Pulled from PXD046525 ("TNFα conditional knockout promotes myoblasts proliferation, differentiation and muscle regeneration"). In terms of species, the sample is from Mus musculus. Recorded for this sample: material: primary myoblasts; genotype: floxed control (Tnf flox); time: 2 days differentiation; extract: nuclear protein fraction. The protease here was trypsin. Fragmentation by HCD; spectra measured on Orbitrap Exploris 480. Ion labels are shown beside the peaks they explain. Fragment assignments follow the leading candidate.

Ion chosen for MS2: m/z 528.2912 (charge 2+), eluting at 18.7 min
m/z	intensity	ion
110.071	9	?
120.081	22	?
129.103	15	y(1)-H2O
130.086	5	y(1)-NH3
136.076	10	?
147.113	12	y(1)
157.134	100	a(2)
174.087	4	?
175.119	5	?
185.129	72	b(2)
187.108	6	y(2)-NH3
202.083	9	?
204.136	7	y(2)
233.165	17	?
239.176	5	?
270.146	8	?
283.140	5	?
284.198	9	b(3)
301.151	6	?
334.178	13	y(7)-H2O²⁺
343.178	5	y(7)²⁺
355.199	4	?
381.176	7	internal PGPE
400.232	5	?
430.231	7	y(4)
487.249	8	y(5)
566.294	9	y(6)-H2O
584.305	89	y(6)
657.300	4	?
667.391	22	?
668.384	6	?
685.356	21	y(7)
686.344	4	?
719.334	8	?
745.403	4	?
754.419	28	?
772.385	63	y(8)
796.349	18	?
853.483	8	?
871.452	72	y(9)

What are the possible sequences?
AIVSTPGPEGK
Estimated confidence: confident, 99%
Could also be: none

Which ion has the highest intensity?
Ion a(2) is the peak at m/z 157.134: the first 2 residues (AI), charge 1+, minus CO.

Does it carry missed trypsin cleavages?
No missed sites.

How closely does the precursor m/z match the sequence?
Calculation gives m/z 528.2902, hence an error of +1.9 ppm.

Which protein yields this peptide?
Collagen alpha-1(XVIII) chain (Col18a1, P39061), residues 1157 to 1167.